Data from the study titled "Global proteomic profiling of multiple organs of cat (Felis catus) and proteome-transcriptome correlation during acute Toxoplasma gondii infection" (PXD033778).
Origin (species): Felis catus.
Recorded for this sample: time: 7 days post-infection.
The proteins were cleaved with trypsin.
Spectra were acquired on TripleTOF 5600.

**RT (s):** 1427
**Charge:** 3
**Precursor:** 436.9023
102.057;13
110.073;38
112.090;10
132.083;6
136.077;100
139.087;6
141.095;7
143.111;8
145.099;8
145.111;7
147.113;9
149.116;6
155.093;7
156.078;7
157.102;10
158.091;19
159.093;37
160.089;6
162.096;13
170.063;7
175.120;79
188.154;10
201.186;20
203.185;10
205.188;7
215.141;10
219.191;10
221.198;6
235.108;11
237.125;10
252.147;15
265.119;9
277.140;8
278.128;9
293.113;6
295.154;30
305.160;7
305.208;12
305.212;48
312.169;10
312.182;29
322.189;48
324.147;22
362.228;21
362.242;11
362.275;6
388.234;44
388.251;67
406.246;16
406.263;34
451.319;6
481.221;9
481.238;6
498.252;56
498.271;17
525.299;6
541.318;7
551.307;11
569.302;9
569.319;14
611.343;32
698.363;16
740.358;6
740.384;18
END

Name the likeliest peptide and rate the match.
[iTRAQ8plex]-TYEIWHR [0.99]

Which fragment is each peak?
immonium H 110.073, immonium Y 136.077, y_1-NH3 158.091, immonium W 159.093, y_1 175.120, int YE-CO 265.119, int YE 293.113, y_2-NH3 295.154, tag ion 305.212, y_2 312.182, int WH 324.147, b_1 406.263, y_3-NH3 481.238, y_3 498.252, b_2-H2O 551.307, b_2 569.319, y_4 611.343, b_3 698.363, y_5 740.384

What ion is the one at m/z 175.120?
It is y_1 at m/z 175.120: the last residue (R), charge 1+.